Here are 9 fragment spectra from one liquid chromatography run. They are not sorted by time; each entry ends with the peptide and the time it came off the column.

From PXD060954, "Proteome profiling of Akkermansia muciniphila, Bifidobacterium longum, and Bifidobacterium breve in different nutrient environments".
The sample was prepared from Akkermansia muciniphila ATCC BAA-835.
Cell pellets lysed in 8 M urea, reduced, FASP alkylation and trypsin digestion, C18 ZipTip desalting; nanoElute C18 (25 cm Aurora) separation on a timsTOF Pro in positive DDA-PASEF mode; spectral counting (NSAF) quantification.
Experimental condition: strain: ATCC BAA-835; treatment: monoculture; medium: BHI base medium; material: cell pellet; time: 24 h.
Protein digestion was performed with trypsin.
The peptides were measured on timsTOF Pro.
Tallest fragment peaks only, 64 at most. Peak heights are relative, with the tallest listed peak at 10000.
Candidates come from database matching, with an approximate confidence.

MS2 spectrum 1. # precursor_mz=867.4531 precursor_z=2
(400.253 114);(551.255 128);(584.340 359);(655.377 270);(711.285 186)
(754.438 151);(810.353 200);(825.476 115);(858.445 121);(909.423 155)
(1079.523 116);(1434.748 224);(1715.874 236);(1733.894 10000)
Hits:
1. ALDNHC(cam)VVAVAPSPVGK (very high, 99%)
Ions assigned:
400.253	y4
551.255	b5
584.340	y6
655.377	y7
711.285	b6
754.438	y8
810.353	b7
825.476	y9
858.445	precursor-H2O^2+
909.423	b8
1079.523	b10
1434.748	y14
1733.894	precursor
Retention time: 13.8 min

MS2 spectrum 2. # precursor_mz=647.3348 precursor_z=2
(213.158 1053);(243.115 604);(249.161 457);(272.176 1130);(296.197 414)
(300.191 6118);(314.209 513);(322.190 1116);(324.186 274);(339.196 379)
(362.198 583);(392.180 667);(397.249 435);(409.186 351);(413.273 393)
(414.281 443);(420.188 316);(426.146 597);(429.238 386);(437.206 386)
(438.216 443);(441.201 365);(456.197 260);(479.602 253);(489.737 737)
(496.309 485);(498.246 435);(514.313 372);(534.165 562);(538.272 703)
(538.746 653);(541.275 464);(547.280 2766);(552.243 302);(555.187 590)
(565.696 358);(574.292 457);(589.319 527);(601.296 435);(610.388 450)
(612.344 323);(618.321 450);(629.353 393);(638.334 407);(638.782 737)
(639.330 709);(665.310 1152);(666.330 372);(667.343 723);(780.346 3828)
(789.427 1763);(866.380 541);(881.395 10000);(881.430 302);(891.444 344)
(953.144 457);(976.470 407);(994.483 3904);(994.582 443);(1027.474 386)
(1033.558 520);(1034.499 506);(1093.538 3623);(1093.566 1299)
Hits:
1. TVVITDIN(deam)DFR (very high, 99%)
Ions assigned:
213.158	internal VI
296.197	internal VIT-H2O
300.191	b3
314.209	internal VIT
322.190	y2
413.273	b4
420.188	y3-NH3
437.206	y3
441.201	y7^2+
496.309	b5-H2O
538.272	y9-H2O^2+
547.280	y9^2+
552.243	y4
629.353	b6
638.334	precursor-H2O^2+
780.346	y6
881.395	y7
976.470	y8-H2O
994.483	y8
1093.566	y9
Retention time: 19.3 min

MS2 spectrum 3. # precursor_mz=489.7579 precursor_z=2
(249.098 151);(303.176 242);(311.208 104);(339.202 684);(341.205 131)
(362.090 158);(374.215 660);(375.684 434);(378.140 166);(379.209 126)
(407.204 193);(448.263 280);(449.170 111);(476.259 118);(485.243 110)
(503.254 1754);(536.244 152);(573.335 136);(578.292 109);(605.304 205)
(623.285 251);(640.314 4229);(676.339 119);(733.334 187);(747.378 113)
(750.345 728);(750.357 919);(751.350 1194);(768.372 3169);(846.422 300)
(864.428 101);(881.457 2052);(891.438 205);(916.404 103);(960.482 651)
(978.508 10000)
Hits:
1. PLQHEAAGR (very high, 99%)
Ions assigned:
303.176	y3
311.208	a3
339.202	b3
374.215	y4
375.684	y7-H2O^2+
379.209	internal LQH
448.263	a4
476.259	b4
485.243	y5-H2O
503.254	y5
605.304	b5
623.285	y6-NH3
640.314	y6
676.339	b6
747.378	b7
750.357	y7-H2O
751.350	y7-NH3
768.372	y7
864.428	y8-NH3
881.457	y8
978.508	precursor
Retention time: 8.4 min

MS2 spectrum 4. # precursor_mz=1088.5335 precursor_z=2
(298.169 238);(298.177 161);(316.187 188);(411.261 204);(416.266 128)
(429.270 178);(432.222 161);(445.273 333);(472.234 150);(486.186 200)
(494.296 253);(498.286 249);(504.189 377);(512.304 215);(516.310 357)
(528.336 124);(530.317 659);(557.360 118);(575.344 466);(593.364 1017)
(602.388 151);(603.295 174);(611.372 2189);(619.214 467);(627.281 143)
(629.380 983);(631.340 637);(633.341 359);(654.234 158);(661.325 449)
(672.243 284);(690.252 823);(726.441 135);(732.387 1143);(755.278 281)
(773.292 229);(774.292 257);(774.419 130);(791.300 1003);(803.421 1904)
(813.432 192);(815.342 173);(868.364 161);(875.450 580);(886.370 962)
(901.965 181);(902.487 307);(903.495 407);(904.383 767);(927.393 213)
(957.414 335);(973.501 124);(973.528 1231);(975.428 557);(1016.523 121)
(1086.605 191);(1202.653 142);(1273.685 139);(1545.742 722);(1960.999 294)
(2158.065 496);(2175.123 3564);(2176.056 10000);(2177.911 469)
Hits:
1. SGETEDATIADIAVATN(deam)AGQIK (very high, 99%)
Ions assigned:
445.273	y4
486.186	b5-H2O
504.189	b5
516.310	y5
619.214	b6
631.340	y6
672.243	b7-H2O
690.252	b7
732.387	y7
773.292	b8-H2O
791.300	b8
803.421	y8
886.370	b9-H2O
902.487	y9
904.383	b9
957.414	b10-H2O
973.528	y10
975.428	b10
1086.605	y11
1545.742	b16
2176.056	precursor
Retention time: 18.6 min

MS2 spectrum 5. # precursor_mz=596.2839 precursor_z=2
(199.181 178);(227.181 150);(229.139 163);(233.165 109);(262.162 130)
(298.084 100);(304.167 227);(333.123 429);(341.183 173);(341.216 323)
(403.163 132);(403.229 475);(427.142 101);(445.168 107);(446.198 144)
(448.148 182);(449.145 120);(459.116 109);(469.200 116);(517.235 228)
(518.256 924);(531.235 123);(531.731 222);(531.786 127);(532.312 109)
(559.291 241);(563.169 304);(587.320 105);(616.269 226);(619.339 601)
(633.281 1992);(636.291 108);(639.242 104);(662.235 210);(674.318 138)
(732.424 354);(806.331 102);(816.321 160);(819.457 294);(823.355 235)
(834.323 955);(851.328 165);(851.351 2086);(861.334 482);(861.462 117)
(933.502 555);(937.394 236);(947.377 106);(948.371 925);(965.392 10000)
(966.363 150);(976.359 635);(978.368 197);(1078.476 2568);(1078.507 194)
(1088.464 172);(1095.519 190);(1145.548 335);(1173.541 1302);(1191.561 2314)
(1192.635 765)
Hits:
1. LINW(diox)DDVER (high, 90%)
Ions assigned:
199.181	a2
341.216	b3
403.229	y3
448.148	internal NW(diox)D
518.256	y4
559.291	b4
563.169	internal NW(diox)DD
633.281	y5
674.318	b5
834.323	y6-NH3
851.351	y6
947.377	y7-H2O
948.371	y7-NH3
965.392	y7
1078.476	y8
1191.561	precursor
Retention time: 15.0 min

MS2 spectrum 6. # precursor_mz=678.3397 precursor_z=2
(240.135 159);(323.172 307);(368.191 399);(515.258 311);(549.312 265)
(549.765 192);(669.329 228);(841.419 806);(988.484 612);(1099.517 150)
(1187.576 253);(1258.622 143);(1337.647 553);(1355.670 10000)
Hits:
1. PAAQFYENLFR (very high, 99%)
Ions assigned:
240.135	b3
368.191	b4
515.258	b5
549.312	y4
549.765	y8-H2O^2+
669.329	precursor-H2O^2+
841.419	y6
988.484	y7
1099.517	y8-NH3
1187.576	y9
1258.622	y10
1355.670	precursor
Retention time: 21.0 min

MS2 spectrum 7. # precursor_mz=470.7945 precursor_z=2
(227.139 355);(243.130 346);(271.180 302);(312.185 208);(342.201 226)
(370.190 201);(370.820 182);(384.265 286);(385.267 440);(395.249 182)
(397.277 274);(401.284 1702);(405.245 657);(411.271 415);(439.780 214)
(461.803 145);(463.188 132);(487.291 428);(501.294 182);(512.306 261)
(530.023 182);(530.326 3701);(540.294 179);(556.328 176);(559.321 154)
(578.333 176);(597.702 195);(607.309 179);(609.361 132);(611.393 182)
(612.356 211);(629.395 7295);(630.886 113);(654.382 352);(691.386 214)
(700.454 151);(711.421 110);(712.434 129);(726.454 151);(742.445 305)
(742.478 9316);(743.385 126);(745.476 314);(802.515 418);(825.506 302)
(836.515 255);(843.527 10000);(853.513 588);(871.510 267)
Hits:
1. PTLVELLR (very high, 99%)
Ions assigned:
312.185	b3
342.201	internal LVE
401.284	y3
512.306	a5
530.326	y4
540.294	b5
629.395	y5
742.478	y6
825.506	y7-H2O
843.527	y7
Retention time: 21.3 min

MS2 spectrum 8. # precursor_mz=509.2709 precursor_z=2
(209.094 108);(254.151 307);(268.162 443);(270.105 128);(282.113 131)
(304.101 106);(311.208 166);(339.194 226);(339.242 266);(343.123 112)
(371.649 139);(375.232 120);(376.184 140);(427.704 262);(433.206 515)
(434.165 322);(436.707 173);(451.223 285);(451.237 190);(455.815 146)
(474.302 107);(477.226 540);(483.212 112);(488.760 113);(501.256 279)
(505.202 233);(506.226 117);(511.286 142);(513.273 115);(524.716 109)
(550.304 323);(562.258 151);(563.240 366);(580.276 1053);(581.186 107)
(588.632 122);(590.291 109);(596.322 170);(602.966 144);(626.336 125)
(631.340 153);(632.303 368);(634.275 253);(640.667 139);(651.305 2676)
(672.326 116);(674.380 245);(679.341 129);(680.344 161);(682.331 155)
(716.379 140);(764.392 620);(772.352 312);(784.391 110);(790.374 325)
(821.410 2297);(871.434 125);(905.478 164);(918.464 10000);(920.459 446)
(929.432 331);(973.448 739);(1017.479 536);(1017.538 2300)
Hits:
1. VPGIAFGNDK (very high, 99%)
Ions assigned:
254.151	b3
376.184	y3
433.206	y4
451.223	y9-NH3^2+
562.258	y5-H2O
563.240	y5-NH3
580.276	y5
651.305	y6
764.392	y7
821.410	y8
871.434	b9
918.464	y9
1017.538	precursor
Retention time: 17.4 min

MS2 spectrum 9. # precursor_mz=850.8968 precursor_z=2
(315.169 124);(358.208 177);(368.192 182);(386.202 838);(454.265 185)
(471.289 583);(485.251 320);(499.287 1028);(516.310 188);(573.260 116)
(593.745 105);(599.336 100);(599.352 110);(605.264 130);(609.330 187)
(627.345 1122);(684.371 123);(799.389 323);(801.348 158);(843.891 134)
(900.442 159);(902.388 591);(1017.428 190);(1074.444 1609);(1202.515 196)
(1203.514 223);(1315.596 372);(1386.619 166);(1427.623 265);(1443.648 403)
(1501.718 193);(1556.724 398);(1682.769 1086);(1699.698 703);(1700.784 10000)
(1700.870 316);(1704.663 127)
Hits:
1. SGLGALQGDTSNDYFR (very high, 99%)
Ions assigned:
315.169	b4
358.208	a5
368.192	b5-H2O
386.202	b5
471.289	a6
485.251	y3
499.287	b6
599.352	a7
609.330	b7-H2O
627.345	b7
684.371	b8
799.389	b9
801.348	y6
900.442	b10
902.388	y7
1017.428	y8
1074.444	y9
1202.515	y10
1203.514	y10 isotope
1315.596	y11
1386.619	y12
1443.648	y13
1556.724	y14
1700.784	precursor
Retention time: 17.2 min